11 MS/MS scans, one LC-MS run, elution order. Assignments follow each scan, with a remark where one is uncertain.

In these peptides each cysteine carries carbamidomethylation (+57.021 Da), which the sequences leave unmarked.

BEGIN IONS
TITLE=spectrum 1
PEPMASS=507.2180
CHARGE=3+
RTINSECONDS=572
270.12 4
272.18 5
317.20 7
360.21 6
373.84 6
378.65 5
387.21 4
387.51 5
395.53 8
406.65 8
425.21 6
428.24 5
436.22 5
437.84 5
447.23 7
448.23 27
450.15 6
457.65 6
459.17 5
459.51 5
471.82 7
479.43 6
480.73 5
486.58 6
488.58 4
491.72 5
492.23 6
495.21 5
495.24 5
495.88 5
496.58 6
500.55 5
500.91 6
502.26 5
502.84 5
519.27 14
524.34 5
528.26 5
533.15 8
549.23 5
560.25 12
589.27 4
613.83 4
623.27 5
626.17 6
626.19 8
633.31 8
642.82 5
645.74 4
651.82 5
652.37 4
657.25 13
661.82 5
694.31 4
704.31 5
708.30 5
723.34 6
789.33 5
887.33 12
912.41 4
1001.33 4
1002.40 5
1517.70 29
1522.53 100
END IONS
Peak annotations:
448.23 y4
519.27 y5
887.33 b9
406.65 b8-18^2+
633.31 y6
317.20 y3
708.30 y14-17^2+
Potential peptides: {"SAHTCTGDGNAMAAR": "fairly high"}
Cleavage: one end was not made by the enzyme

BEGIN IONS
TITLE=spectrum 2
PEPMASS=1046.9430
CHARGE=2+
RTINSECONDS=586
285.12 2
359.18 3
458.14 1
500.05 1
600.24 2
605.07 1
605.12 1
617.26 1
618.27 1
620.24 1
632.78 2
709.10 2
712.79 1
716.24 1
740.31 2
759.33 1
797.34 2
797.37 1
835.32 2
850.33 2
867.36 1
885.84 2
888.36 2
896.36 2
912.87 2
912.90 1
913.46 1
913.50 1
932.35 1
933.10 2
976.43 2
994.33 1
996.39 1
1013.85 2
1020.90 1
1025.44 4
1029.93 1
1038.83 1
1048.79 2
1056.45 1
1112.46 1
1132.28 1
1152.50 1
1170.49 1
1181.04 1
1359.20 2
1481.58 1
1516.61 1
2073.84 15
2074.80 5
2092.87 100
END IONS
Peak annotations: none made
Potential peptides: unidentified

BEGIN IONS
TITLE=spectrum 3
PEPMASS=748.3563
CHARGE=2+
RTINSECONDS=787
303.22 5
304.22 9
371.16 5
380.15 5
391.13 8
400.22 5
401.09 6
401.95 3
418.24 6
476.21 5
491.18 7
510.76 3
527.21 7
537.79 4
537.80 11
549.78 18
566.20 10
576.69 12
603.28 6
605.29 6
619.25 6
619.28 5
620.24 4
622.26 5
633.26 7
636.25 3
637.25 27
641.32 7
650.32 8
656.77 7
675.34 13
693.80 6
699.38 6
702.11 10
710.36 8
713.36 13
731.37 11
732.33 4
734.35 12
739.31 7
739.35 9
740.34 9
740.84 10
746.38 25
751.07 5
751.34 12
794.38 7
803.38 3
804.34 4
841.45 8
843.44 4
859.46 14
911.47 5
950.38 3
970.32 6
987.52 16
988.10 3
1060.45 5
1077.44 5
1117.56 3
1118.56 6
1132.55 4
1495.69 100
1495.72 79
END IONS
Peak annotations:
637.25 b5
746.38 y6
549.78 y9-18^2+
987.52 y8
859.46 y7
675.34 y5
739.35 parent-18^2+
841.45 y7-18
491.18 b4-18
418.24 y3
1060.45 b9-18
380.15 b3
804.34 b7-17
732.33 b6-18
Potential peptides: {"SQ(deam)YEQLAEQNR(cit)K": "medium", "SQ(deam)YEQLAEQN(deam)RK": "very low"}

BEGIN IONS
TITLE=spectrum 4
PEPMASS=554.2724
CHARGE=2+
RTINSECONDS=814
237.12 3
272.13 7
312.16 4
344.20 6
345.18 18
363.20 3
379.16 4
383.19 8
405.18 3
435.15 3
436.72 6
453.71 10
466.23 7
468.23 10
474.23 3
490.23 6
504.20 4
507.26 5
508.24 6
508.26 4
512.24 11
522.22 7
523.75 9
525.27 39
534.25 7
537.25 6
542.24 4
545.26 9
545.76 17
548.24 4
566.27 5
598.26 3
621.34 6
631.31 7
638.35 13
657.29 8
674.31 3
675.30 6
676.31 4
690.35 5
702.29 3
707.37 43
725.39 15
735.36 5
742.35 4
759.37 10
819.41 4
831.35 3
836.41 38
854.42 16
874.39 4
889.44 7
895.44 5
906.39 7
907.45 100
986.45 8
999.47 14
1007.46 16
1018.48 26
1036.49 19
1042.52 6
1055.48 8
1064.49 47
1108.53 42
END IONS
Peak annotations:
907.45 y8
707.37 y6
525.27 y4
836.41 y7
1018.48 y9-18
1036.49 y9
345.18 y3-17
545.76 parent-17^2+
638.35 y5
545.26 parent-18^2+
383.19 int. AES(-h2o)L
272.13 b3
889.44 y8-18
344.20 y3-18
508.24 y4-17
690.35 y6-17
507.26 y4-18
874.39 b8
379.16 int. YQS
474.23 int. S(-h2o)LYQ
Potential peptides: {"AEAES(-h2o)LYQSK": "medium", "AEAE(-h2o)SLYQSK": "very low"}

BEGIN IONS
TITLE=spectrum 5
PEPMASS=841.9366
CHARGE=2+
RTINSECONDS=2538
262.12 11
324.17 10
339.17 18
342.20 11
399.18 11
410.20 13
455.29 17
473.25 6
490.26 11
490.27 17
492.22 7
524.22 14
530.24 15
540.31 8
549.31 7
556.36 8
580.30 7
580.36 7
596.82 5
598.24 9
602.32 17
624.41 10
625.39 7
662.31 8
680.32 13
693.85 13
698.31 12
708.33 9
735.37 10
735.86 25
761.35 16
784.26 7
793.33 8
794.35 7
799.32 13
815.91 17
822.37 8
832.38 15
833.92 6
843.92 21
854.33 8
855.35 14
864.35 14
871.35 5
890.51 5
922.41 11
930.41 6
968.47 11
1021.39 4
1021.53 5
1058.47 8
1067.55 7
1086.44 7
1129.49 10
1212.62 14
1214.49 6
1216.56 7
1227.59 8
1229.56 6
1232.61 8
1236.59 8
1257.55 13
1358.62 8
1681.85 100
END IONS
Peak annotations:
735.86 y13^2+
455.29 b4
490.26 y4
1129.49 y10
662.31 y6
1058.47 y9
625.39 b6
930.41 y8
890.51 b8
1021.53 b9
Potential peptides: {"LVLEVAQHMGDN(deam)TVR": "medium"}

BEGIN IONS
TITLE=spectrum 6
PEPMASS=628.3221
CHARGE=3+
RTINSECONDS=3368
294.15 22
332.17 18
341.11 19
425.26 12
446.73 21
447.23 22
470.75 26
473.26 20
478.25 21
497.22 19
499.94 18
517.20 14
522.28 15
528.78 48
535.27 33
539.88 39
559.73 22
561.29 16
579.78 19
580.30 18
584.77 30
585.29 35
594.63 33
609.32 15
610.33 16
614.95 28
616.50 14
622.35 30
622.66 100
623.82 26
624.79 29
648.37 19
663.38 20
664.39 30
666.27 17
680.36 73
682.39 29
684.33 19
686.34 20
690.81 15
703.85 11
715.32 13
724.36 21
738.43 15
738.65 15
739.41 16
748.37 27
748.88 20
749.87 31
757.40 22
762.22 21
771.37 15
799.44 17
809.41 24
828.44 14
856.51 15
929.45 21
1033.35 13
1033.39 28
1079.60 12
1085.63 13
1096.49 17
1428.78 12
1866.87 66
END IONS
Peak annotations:
680.36 y6
535.27 y9^2+
748.37 y13-17^2+
478.25 y8^2+
684.33 y12-17^2+
332.17 y6-17^2+
609.32 y5
Potential peptides: {"EQIKSLN(deam)NQFASFIDK": "very low", "EQ(deam)IKSLNNQFASFIDK": "very low", "EQIKSLNN(deam)QFASFIDK": "very low"}

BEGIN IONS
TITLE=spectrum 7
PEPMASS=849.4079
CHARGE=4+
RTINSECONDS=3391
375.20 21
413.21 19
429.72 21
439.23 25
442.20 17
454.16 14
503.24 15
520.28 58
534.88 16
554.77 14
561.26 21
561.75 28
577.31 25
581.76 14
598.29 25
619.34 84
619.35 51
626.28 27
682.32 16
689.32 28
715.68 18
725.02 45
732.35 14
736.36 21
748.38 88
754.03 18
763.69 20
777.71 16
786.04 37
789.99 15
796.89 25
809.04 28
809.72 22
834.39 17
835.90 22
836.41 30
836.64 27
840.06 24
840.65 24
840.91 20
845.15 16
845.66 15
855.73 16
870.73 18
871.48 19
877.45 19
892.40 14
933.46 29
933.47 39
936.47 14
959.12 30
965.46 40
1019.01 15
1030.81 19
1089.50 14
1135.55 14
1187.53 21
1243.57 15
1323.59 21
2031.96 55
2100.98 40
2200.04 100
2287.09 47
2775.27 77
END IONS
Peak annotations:
2200.04 b18
748.38 y7
619.34 y6
2775.27 b24
520.28 y5
2287.09 b19
2100.98 b17
965.46 y18^2+
836.41 y16-18^2+ 13C
933.46 y9
561.75 b9^2+
796.89 b13^2+
840.06 b22^3+
835.90 y16-18^2+
429.72 y8-18^2+
1323.59 b23^2+
682.32 b11^2+
503.24 y5-17
1135.55 b19-17^2+
892.40 b7
1089.50 y11-18
Potential peptides: {"KDIEN(deam)QYETQITQIEHEVSSSGQEVQSSAK via the M+1 peak": "fairly high"}

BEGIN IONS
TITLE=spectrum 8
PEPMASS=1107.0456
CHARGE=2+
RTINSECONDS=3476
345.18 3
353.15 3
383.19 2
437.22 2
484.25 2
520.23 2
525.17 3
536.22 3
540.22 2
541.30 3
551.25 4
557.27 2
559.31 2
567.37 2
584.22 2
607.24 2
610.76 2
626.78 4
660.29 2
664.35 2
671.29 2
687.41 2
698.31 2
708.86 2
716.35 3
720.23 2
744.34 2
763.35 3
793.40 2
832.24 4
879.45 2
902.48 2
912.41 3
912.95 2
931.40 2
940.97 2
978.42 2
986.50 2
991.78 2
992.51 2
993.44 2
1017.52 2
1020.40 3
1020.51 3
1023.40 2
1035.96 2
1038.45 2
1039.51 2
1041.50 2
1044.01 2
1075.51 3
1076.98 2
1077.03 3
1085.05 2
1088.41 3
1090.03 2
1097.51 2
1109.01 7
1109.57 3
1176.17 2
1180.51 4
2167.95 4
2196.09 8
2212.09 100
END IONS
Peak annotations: none made
Potential peptides: no peptide assigned

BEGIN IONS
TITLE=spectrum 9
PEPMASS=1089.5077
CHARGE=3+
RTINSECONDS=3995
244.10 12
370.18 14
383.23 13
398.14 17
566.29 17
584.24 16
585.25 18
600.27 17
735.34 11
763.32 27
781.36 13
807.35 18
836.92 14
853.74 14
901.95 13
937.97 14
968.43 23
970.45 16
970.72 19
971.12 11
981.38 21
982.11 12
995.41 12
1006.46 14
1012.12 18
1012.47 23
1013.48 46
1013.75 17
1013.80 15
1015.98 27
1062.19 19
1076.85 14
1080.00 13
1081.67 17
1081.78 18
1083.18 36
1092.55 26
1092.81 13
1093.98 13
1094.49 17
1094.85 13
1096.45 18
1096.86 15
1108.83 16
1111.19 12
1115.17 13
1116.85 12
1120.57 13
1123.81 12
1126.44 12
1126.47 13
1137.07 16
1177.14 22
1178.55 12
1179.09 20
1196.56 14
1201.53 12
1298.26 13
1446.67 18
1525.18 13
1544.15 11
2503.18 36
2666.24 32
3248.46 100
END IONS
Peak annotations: none made
Potential peptides: no peptide assigned

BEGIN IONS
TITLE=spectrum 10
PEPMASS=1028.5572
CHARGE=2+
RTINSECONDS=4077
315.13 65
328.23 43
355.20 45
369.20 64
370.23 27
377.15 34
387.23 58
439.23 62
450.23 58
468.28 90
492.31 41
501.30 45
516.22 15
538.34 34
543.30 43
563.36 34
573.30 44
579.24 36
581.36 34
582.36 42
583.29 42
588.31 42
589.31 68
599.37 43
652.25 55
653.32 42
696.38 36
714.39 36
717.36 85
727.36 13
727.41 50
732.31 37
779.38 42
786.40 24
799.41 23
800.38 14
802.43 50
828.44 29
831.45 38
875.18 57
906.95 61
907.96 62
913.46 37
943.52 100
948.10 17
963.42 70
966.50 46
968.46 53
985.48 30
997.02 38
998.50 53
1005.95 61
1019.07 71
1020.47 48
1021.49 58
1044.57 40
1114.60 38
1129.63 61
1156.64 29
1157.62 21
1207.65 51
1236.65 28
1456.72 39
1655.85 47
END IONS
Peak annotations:
943.52 y8
717.36 y6
1019.07 parent-18^2+
589.31 y5 13C
1207.65 b12-18
328.23 b3
599.37 b6
588.31 y5
1456.72 y13
696.38 b7-18
714.39 b7
581.36 b6-18
828.44 b8
1156.64 y10
Potential peptides: {"ILTATVDNANVLLQ(deam)IDNAR via the M+1 peak": "low"}

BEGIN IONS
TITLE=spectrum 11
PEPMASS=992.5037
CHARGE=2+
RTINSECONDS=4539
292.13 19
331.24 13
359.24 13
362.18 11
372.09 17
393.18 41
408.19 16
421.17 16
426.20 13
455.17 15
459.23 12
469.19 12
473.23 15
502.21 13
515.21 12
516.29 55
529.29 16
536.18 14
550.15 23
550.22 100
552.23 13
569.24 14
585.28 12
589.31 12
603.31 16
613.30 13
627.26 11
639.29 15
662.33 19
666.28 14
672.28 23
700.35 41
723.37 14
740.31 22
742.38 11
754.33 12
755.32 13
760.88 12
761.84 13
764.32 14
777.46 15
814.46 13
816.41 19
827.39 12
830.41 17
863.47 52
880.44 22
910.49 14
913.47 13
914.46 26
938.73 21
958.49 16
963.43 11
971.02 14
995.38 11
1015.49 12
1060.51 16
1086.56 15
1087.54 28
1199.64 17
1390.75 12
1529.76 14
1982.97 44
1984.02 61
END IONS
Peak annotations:
700.35 y12^2+
880.44 b8-18
1199.64 y10
603.31 y5
958.49 y8
359.24 y3
585.28 b5
Potential peptides: {"LNDLEEALQQAK(fo)EDLAR": "very low"}

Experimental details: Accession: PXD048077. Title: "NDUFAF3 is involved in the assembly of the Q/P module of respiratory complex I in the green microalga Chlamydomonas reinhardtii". Source organism: Chlamydomonas reinhardtii. Protease for the digest: trypsin. The peptides were measured on Q Exactive.